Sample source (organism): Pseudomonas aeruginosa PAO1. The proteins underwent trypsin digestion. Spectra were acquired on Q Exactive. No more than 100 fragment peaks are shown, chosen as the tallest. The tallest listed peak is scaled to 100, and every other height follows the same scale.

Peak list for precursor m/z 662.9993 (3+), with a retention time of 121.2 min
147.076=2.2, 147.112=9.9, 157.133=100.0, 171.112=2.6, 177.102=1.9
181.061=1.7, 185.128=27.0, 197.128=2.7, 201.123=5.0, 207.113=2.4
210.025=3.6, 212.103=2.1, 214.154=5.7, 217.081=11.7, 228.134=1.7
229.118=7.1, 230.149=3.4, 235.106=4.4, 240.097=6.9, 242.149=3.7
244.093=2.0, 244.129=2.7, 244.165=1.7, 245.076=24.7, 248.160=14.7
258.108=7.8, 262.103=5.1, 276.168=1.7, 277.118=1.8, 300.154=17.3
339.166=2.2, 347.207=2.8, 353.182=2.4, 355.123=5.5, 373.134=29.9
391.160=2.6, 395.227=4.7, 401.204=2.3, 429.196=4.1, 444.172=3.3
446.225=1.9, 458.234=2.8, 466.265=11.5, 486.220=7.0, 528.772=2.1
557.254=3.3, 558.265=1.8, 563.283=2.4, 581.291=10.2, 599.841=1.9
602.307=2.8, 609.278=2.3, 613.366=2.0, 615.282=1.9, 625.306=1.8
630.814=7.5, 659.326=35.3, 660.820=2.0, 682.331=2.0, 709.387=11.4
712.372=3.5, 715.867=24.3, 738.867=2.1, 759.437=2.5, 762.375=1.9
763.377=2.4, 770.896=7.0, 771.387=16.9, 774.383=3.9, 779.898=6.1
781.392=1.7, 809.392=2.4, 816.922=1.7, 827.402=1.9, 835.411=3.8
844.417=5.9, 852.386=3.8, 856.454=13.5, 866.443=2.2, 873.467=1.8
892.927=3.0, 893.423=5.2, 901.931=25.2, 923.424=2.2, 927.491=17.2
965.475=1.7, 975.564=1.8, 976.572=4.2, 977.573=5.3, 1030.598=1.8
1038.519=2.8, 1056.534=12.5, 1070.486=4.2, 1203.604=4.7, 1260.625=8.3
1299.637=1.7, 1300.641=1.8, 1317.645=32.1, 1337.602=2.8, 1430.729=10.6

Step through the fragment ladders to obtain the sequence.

Precursor record: m/z 662.9993 | charge 3+ | neutral mass 1985.976 Da.

y ladder from the C-terminus, baseline water + proton = 19.018:
y1 147.112: +128.094 = K
y2 248.160: +101.048 = T
y3 395.227: +147.067 = F
y4 466.265: +71.038 = A
y5 581.291: +115.026 = D
y6 709.387: +128.096 = K
y7 856.454: +147.067 = F
y8 927.491: +71.037 = A
y9 1056.534: +129.043 = E
y10 1203.604: +147.070 = F
y11 1260.625: +57.021 = G
y12 1317.645: +57.020 = G
y13 1430.729: +113.084 = L/I
Last y -> MH+ (whole peptide): 556.25 = an open gap

From the N-terminus, the b series, with one proton (1.007) as its origin:
b2 185.128: +184.121 = a gap, perhaps A + L/I
b3 300.154: +115.026 = D
b4 429.196: +129.042 = E
b5 557.254: +128.058 = Q

Partial sequence: [184.121 Da]DEQLGGFEAFKDAFTK. L is written for L/I.

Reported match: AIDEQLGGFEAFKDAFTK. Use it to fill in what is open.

184.121 Da is AI, whose residues add up to 184.121.
Its calculated mass is 1985.973 Da, and the precursor gives 1985.976.

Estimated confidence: 99%
Fragment matches:
m/z 147.112: y1+
m/z 248.160: y2+
m/z 395.227: y3+
m/z 466.265: y4+
m/z 581.291: y5+
m/z 709.387: y6+
m/z 856.454: y7+
m/z 927.491: y8+
m/z 1056.534: y9+
m/z 528.772: y9++
m/z 1203.604: y10+
m/z 602.307: y10++
m/z 1260.625: y11+
m/z 630.814: y11++
m/z 1317.645: y12+
m/z 659.326: y12++
m/z 1430.729: y13+
m/z 715.867: y13++
m/z 779.898: y14++
m/z 844.417: y15++
m/z 901.931: y16++
m/z 185.128: b2+
m/z 300.154: b3+
m/z 429.196: b4+
m/z 557.254: b5+
m/z 230.149: y2-H2O+
m/z 563.283: y5-H2O+
m/z 1038.519: y9-H2O+
m/z 1299.637: y12-H2O+
m/z 770.896: y14-H2O++
m/z 771.387: y14-NH3++
m/z 835.411: y15-H2O++
m/z 892.927: y16-H2O++
m/z 893.423: y16-NH3++
m/z 157.133: a2+
m/z 401.204: a4+
m/z 171.112: int LG
m/z 201.123: int ID-CO
m/z 214.154: int QL-CO
m/z 217.081: int DE-CO
m/z 228.134: int LGG
m/z 229.118: int ID
m/z 240.097: int EQ-H2O
m/z 242.149: int QL
m/z 244.129: int KD
m/z 245.076: int DE
m/z 258.108: int EQ
m/z 276.168: int FK
m/z 277.118: int FE
m/z 347.207: int AFK
m/z 355.123: int DEQ-H2O
m/z 373.134: int DEQ
m/z 391.160: int GGFE
m/z 486.220: int IDEQ
m/z 1300.641: y12-H2O+ isotope